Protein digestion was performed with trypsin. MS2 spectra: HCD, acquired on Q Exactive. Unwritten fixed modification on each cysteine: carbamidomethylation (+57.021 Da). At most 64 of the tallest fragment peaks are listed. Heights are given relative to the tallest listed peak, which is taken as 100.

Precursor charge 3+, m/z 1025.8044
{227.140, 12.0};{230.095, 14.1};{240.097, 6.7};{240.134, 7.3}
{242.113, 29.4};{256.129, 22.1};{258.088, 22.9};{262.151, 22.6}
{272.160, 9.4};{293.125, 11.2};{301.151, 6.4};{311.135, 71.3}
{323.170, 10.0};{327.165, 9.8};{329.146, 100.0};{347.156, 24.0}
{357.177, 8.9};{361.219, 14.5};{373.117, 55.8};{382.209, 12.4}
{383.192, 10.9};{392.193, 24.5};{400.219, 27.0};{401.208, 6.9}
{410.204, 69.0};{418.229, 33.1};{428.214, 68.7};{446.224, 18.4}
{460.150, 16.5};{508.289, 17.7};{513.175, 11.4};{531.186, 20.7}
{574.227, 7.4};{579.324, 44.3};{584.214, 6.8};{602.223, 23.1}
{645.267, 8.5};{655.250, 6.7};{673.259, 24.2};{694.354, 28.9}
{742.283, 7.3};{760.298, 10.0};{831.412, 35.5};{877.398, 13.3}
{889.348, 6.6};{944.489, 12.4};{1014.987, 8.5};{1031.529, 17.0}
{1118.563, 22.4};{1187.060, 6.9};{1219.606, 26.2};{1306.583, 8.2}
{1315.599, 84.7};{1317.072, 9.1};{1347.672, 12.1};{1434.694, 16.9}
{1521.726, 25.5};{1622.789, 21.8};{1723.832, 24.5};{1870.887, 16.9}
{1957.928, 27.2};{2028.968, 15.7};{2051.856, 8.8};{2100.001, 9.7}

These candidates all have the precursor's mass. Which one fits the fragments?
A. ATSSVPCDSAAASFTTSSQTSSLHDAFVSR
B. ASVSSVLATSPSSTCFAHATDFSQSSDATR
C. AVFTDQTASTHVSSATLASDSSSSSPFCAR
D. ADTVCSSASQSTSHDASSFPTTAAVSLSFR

Selected: A, ATSSVPCDSAAASFTTSSQTSSLHDAFVSR.

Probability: 99%
Peak annotations: 329.146 [b4-H2O]; 1315.599 [y25++]; 428.214 [b5-H2O]; 373.117 [int PCD]; 579.324 [y5]; 831.412 [y7]; 418.229 [a5]; 242.113 [b3-H2O]; 694.354 [y6]; 1957.928 [y18]; 1219.606 [y11]; 1521.726 [y14]; 1723.832 [y16]; 347.156 [b4]; 602.223 [int PCDSAA]; 262.151 [y2]; 1118.563 [y10]; 1622.789 [y15]; 531.186 [int PCDSA]; 446.224 [b5]; 508.289 [y4]; 1031.529 [y9]; 1870.887 [y17]; 1434.694 [y13]; 460.150 [int PCDS]; 2028.968 [y19]; 361.219 [y3]; 944.489 [y8]; 1347.672 [y12]; 2100.001 [y20]; 1014.987 [y19++]; 1306.583 [y25-H2O++]; 1187.060 [y23++]; 301.151 [int SAAA]